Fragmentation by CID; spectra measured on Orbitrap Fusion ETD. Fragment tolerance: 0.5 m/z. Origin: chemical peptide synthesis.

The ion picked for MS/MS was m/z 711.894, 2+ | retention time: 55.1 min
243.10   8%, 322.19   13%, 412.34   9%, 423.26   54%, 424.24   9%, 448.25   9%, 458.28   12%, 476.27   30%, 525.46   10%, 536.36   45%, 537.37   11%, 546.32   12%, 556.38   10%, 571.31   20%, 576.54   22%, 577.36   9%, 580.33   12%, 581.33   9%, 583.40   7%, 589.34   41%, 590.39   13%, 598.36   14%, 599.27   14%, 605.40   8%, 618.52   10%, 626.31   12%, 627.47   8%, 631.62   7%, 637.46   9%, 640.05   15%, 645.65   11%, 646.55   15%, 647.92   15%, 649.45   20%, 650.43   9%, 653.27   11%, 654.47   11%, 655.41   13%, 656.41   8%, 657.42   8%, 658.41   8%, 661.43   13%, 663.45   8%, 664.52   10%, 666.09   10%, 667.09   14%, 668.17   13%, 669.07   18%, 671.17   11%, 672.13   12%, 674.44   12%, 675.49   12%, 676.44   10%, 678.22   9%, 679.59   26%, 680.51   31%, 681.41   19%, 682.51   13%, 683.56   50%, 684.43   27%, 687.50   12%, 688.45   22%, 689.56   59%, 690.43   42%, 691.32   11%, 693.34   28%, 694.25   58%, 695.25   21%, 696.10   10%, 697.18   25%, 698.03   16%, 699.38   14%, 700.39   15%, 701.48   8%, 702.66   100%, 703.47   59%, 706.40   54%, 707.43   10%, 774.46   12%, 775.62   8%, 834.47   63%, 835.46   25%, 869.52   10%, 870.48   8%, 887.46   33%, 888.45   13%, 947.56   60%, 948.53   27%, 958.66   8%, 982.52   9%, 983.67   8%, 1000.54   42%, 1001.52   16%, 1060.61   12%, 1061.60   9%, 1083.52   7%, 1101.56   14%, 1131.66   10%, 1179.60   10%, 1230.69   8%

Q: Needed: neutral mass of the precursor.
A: That works out to 1421.773 Da: (m/z − 1.00728) × 2.

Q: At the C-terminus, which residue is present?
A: Arginine (R).

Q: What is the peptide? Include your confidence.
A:
1. SGM[+15.9949]ALLQGLLTFR (confidence 99%)

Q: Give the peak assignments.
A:
y2	322.19
y3	423.26
y4	536.36
y5	649.45
y6	706.40
y7	834.47
y8	947.56
y9	1060.61
y10	1131.66
y11²⁺	640.05
b5	476.27
b6	589.34
b8	774.46
b9	887.46
b10	1000.54
b11	1101.56
y6-H2O	688.45
b5-H2O	458.28
b6-H2O	571.31
b7-H2O	699.38
b9-H2O	869.52
b10-H2O	982.52
b11-H2O	1083.52
b12-H2O	1230.69
a5	448.25
parent-H2O²⁺	702.66
y3 M+1	424.24
y4 M+1	537.37
b6 M+1	590.39
y5 M+1	650.43
y6 M+1	707.43
y7 M+1	835.46
b9 M+1	888.45
y8 M+1	948.53
b10 M+1	1001.52
y9 M+1	1061.60

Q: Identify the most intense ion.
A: The ion parent-H2O²⁺ accounts for m/z 702.66: the whole peptide after loss of water.

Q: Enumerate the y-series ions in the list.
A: y2, y3, y4, y5, y6, y7, y8, y9, y10 and y11.

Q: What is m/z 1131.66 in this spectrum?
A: That's y10 at m/z 1131.66, in other words the last 10 residues (ALLQGLLTFR), charge 1+.